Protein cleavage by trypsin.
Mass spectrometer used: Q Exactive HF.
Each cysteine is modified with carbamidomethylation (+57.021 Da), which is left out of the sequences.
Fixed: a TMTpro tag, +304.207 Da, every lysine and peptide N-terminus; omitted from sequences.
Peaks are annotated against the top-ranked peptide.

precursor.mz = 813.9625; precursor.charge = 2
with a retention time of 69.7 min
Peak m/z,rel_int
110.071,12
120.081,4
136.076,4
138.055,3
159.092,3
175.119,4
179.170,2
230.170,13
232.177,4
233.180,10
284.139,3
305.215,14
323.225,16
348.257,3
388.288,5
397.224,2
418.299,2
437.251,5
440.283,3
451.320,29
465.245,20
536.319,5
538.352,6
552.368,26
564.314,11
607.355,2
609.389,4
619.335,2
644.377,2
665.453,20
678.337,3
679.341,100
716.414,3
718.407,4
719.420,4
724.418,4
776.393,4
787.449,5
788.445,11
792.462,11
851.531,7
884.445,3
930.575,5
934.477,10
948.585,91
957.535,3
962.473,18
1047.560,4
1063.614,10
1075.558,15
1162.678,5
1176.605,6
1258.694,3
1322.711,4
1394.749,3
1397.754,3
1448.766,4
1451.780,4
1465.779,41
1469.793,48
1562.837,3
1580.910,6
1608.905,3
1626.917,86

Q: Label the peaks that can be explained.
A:
- 159.092: immonium W
- 284.139: int. PW
- 305.215: intact tag
- 397.224: int. PWL
- 437.251: a1
- 451.320: y1
- 465.245: b1
- 536.319: a2
- 552.368: y2
- 564.314: b2
- 665.453: y3
- 679.341: b3
- 776.393: b4
- 851.531: y4
- 930.575: y5-H2O
- 934.477: a5
- 948.585: y5
- 962.473: b5
- 1047.560: a6
- 1063.614: y6
- 1075.558: b6
- 1162.678: y7
- 1176.605: b7
- 1626.917: precursor

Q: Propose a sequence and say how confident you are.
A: CVDPWLTK
Confidence: 0.99
Could also be: none

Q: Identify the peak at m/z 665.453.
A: The peak at m/z 665.453 is the ion y3, which here means the last 3 residues (LTK), charge 1+.

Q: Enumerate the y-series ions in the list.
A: y1, y2, y3, y4, y5, y6 and y7.